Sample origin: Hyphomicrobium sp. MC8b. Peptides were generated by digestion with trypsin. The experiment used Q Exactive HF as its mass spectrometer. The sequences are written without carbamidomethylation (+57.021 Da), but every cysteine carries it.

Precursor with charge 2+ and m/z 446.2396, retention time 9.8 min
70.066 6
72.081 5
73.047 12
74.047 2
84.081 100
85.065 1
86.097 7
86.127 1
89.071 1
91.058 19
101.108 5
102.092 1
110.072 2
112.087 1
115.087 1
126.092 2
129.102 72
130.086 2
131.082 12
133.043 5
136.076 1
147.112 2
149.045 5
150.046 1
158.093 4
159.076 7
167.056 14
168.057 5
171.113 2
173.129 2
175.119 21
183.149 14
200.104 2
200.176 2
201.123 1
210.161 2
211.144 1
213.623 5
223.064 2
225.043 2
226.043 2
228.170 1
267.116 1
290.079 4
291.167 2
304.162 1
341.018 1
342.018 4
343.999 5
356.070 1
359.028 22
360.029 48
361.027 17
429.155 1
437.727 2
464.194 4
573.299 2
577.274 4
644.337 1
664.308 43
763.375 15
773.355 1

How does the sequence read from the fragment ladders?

The neutral mass is 890.465 Da for the 2+ precursor at m/z 446.2396.

With water plus a proton (19.018) as the starting point, the y ladder from the C-terminus reads:
y1 175.119: +156.101 = R
y2 304.162: +129.043 = E
y3 464.194: +160.032 = C(+57.02)
y4 577.274: +113.080 = L/I
y5 664.308: +87.034 = S
y6 763.375: +99.067 = V
The gap from the last y ion to the whole peptide (MH+) is 128.10, which corresponds to K

The assignment is KVSICER, and calculation gives its mass as 890.464 Da. The ladders do not distinguish L from I.

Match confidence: near certain, 99%
Annotated peaks: immonium V (72.081), immonium K-NH3 (84.081), immonium L/I (86.097), a1 (101.108), immonium R-NH3 (112.087), immonium C(cam) (133.043), y1-NH3 (158.093), y1 (175.119), a2 (200.176), b2-H2O (210.161), b2-NH3 (211.144), b2 (228.170), y2 (304.162), parent-NH3²⁺ (437.727), y3 (464.194), y4 (577.274), y5 (664.308), y6 (763.375)